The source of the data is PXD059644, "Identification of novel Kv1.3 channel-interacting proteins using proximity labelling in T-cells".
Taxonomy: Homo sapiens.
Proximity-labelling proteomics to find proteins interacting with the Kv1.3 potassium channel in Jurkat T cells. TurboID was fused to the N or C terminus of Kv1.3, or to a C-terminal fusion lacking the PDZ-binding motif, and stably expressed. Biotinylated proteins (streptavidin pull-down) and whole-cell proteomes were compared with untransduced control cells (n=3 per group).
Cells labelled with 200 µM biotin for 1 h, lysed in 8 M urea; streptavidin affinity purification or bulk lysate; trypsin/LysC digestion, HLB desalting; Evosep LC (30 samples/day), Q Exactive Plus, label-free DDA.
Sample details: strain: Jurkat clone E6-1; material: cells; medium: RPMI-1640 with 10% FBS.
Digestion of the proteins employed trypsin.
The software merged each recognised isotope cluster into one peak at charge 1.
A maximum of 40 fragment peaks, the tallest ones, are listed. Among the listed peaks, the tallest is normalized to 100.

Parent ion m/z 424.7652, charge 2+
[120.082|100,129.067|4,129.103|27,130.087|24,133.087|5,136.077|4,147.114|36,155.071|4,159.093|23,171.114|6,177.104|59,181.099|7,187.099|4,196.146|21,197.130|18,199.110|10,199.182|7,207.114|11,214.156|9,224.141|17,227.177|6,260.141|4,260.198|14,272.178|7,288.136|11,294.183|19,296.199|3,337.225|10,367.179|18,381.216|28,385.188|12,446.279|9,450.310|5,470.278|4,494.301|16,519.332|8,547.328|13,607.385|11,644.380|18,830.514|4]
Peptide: QLLLSFK
Estimated probability: 95%
Other contenders: QILLSFK (prob. 5%)
PTMs: none
Chemical formula: C41H69N9O10
Calculated monoisotopic mass: 847.5167 Da
Mass error: -1.1 ppm
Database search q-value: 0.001
Neutral mass: 847.516 Da
Annotated peaks, taking the likeliest candidate:
| m/z | ion |
|---|---|
| 147.11 | y1 |
| 294.18 | y2 |
| 381.22 | y3 |
| 494.30 | y4 |
| 607.39 | y5 |
| 129.10 | y1-H2O |
| 130.09 | y1-NH3 |
| 224.14 | b2-H2O |
| 337.23 | b3-H2O |
| 450.31 | b4-H2O |
| 214.16 | a2 |
| 199.18 | LL-CO internal |
| 227.18 | LL internal |
| 120.08 | imm. F |